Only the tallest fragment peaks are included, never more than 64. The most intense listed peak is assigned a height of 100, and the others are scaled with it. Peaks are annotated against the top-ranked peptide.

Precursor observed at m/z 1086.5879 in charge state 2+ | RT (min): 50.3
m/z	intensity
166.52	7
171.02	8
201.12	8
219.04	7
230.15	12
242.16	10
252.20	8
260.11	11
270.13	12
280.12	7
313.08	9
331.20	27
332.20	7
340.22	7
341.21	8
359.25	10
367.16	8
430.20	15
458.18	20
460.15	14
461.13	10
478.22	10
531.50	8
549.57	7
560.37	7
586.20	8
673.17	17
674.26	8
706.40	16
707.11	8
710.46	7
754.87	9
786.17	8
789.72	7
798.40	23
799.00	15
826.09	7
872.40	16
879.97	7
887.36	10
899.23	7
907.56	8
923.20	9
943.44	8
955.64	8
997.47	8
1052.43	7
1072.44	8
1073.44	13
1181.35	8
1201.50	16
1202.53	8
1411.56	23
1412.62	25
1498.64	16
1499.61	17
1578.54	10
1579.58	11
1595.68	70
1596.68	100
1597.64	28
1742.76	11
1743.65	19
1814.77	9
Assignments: y4+ 458.18, y5+ 586.20, y6+ 673.17, y7+ 786.17, y8+ 887.36, y9+ 1072.44, y10+ 1201.50, y12+ 1411.56, y12++ 706.40, y13+ 1498.64, y14+ 1595.68, y14++ 798.40, y15+ 1742.76, y16++ 907.56, b2+ 201.12, b5+ 430.20, b14+ 1499.61, a3+ 260.11, y10+ isotope 1202.53, y12+ isotope 1412.62
Peptide: VTSAAFPSPIEK[+57.0215]TISKPEGR
Match confidence: 65%
Close rivals: VTSAAFPSPIE[+57.0215]KTISKPEGR (25%)
Measured neutral mass: 2171.161 Da

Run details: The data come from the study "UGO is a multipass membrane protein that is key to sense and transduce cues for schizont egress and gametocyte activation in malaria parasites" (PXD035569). Origin (species): Plasmodium berghei ANKA. Experimental condition: strain: ANKA; material: purified gametocytes; extract: co-immunoprecipitation, on-bead trypsin digest. Digestion protease: trypsin. The experiment used Orbitrap Fusion Lumos as its mass spectrometer. Fragment masses are of low resolution, good to about 0.5 m/z.